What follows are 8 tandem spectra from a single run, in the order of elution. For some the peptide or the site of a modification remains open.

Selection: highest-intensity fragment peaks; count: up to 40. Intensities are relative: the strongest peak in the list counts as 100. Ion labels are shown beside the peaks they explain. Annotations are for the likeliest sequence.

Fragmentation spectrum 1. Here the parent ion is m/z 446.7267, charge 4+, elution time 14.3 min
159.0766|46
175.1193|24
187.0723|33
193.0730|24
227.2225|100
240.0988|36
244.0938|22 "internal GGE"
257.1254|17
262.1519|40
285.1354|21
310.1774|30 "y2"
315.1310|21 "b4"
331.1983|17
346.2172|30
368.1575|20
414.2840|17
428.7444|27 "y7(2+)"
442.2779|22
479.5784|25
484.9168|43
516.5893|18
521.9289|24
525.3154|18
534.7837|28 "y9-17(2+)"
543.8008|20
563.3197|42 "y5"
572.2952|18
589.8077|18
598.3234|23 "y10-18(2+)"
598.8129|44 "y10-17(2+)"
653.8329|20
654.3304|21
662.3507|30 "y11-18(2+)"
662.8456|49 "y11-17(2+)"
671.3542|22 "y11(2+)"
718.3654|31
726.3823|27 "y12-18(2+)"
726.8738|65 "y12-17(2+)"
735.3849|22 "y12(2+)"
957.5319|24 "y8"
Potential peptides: {"AGGEQQQQTHRPGVYK": "good, 90%"}

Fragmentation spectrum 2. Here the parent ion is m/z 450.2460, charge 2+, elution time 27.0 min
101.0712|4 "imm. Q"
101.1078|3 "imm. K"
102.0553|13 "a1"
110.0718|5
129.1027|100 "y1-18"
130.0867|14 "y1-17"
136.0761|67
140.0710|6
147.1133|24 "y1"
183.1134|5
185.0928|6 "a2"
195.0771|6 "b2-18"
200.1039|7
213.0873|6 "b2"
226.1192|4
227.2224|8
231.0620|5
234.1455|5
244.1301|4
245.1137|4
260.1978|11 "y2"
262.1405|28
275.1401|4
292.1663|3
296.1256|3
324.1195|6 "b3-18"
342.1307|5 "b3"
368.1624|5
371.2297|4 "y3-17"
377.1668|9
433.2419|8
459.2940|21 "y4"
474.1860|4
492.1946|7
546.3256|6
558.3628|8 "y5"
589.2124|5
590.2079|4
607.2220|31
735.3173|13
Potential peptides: {"ET[Dehydrated]EVAQLK": "tentative, 60%", "E[Dehydrated]TEVAQLK": "speculative, 30%"}
Localization is not certain.

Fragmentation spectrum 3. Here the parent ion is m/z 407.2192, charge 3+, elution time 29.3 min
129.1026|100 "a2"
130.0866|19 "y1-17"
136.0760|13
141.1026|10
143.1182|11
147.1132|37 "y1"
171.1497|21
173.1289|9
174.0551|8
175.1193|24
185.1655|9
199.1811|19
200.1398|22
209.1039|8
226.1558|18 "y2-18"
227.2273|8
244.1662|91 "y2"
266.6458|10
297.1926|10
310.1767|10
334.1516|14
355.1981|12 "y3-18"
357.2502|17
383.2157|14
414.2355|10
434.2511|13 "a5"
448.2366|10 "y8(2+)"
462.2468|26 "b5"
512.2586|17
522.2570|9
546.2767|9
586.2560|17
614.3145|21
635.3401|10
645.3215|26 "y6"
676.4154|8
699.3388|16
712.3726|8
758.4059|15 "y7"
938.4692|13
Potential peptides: {"GVS[Dehydrated]VHISNAEPK": "speculative, 35%"}

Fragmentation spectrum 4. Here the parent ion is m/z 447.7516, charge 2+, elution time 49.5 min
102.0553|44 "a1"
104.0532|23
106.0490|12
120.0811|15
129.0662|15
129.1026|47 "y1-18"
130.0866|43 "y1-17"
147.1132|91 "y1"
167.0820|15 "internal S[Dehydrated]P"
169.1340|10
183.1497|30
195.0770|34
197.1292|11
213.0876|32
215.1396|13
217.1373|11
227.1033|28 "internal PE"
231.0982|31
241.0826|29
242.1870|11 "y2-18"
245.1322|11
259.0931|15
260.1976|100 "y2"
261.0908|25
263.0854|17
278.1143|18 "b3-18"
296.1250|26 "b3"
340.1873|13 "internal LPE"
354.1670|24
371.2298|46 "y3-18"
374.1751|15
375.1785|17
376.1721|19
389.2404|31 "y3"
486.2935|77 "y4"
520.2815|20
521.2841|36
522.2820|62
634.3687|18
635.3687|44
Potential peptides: {"ES[Dehydrated]PLPEIK": "tentative, 50%", "E[Dehydrated]SPLPEIK": "tentative, 40%"}
Localization is not certain.

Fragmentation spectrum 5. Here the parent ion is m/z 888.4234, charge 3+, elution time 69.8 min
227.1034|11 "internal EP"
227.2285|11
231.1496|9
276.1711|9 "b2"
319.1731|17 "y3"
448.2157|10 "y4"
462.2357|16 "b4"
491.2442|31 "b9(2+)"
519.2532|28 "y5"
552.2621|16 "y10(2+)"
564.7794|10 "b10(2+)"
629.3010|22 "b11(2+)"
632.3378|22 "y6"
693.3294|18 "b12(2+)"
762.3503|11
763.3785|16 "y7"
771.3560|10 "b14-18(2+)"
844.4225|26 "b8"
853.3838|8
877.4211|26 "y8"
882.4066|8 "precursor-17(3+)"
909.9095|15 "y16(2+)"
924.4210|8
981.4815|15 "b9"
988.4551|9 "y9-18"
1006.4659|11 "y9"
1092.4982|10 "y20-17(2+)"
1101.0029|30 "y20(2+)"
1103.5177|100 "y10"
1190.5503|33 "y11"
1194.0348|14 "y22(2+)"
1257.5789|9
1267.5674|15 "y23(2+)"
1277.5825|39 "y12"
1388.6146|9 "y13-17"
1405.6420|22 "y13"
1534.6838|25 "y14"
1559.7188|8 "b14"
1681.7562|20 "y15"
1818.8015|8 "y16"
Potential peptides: {"KFGEPEGVHFEQSSPENMLAESGR as its M+1 isotope": "good, 90%"}

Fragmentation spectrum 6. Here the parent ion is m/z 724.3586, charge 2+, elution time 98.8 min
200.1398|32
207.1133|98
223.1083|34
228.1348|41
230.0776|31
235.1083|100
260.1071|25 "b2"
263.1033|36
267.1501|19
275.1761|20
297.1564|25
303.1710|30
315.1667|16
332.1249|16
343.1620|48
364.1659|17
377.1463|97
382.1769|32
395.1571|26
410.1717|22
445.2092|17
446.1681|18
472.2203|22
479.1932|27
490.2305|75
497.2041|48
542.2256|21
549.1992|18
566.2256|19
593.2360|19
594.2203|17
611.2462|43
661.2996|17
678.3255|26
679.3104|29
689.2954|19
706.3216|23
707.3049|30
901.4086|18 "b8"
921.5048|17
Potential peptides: {"MQAELDNVNTLLS": "tentative, 55%"}

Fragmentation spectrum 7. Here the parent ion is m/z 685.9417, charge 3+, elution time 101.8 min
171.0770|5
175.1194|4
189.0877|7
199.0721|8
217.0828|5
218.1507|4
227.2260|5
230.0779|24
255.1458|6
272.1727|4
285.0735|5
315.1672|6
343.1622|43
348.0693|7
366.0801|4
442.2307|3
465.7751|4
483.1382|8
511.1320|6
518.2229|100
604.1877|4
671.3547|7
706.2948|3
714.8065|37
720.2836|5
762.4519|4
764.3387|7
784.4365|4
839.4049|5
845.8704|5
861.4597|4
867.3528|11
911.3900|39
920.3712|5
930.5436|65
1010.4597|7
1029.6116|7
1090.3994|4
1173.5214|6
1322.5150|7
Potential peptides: no reliable match

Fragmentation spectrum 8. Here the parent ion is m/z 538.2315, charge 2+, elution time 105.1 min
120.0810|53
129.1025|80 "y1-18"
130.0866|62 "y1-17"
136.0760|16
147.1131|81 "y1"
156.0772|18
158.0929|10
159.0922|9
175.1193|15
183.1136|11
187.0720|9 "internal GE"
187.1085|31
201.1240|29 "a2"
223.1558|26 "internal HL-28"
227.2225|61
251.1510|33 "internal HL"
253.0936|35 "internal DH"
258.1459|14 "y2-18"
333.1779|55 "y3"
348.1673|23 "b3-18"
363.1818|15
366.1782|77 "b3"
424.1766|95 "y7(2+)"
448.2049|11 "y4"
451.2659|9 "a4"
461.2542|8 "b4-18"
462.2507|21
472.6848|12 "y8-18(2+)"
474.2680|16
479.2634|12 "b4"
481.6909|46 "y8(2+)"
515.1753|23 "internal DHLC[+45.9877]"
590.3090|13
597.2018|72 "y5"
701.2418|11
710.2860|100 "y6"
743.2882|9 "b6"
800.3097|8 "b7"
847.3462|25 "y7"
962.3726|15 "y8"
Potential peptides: {"LDHLC[+45.9877]DGEK": "good, 90%"}

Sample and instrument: Sample organism: Danio rerio. The digestion used trypsin. Peptides were fragmented with HCD.